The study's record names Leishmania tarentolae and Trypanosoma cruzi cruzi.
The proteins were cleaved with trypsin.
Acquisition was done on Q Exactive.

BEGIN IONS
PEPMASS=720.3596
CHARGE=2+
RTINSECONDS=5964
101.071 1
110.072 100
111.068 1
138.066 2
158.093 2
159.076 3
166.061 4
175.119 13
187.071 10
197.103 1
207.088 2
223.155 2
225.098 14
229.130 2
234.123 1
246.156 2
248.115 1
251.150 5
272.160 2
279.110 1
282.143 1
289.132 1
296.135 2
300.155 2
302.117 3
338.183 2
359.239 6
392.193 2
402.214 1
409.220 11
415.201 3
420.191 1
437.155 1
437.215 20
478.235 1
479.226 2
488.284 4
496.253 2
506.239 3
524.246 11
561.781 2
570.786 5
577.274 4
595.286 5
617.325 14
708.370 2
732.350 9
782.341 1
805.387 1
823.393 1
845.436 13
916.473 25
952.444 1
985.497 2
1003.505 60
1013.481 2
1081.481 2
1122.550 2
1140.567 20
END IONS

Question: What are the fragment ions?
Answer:
ion	m/z
y1	175.119
y2	246.156
y3	359.239
y4	488.284
y5	617.325
y6	732.350
y7	845.436
y8	916.473
y9	1003.505
y10	1140.567
y10^2	570.786
b2	187.071
b3	300.155
b4	437.215
b5	524.246
b6	595.286
b7	708.370
b8	823.393
b9	952.444
b10	1081.481
y1-NH3	158.093
y2-NH3	229.130
y9-H2O	985.497
y10-H2O	1122.550
y10-H2O^2	561.781
b3-H2O	282.143
b5-H2O	506.239
b6-H2O	577.274
b8-H2O	805.387
a2	159.076
a3	272.160
a4	409.220
a5	496.253
internal HS-CO	197.103
internal HS-H2O	207.088
internal IH-CO	223.155
internal HS	225.098
internal IH	251.150
internal HSA	296.135
internal IHS	338.183
immonium H	110.072

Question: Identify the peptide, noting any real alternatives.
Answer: DAIHSALDEELAR - firm, 99%